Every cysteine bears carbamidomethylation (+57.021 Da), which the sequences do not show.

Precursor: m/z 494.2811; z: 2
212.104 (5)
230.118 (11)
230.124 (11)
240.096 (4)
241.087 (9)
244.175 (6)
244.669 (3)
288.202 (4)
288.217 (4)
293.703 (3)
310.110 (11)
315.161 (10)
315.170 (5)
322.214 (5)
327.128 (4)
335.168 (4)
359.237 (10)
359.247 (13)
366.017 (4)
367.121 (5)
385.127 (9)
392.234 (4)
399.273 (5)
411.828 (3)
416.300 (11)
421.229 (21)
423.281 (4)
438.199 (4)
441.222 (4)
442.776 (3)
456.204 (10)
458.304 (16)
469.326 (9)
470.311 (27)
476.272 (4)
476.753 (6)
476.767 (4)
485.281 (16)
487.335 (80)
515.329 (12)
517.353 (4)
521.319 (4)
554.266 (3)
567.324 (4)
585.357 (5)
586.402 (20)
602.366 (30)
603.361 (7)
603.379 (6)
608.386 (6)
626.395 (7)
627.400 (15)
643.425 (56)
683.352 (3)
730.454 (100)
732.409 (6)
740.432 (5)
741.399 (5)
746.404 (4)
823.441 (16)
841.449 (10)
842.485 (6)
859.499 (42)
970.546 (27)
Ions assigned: 730.454 = y7 | 487.335 = y4 | 643.425 = y6 | 859.499 = y8 | 470.311 = y4-NH3 | 421.229 = b8²⁺ | 586.402 = y5 | 485.281 = prec-H2O²⁺ | 823.441 = b8-H2O | 416.300 = y3 | 841.449 = b8 | 469.326 = y4-H2O | 626.395 = y6-NH3 | 399.273 = y3-NH3 | 322.214 = y6²⁺ | 327.128 = b3-H2O | 240.096 = b2-H2O | 293.703 = y5²⁺
Possible peptides:
1) QESGVALRK - confident
Theoretical neutral mass: 986.5509 Da
Explained intensity: 56%
Cleavages seen: 7 of 8
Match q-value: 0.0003
Protein: L-cystine-binding protein TcyJ (tcyJ, P0AEM9)
Protein positions: 222-230
Neutral mass: 986.548 Da
Order not fixed by the main ion series: L7-R8

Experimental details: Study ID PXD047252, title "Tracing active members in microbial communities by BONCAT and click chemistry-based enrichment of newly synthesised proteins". Species in the dataset: Saccharomyces cerevisiae and Escherichia coli str. K-12 substr. W3110. The study develops a workflow to enrich newly synthesised proteins labelled by BONCAT (azidohomoalanine) using click chemistry and streptavidin affinity capture for metaproteomics. It was tested on a mixture of AHA-labelled E. coli shifted from glucose to lactose and unlabelled yeast. It was then applied to a laboratory biogas reactor community shifted from glucose to ethanol. Sample details: extract: newly synthesised protein eluate (amino acid-blocked streptavidin beads). Digested with trypsin. Measured on Bruker Daltonics timsTOF series.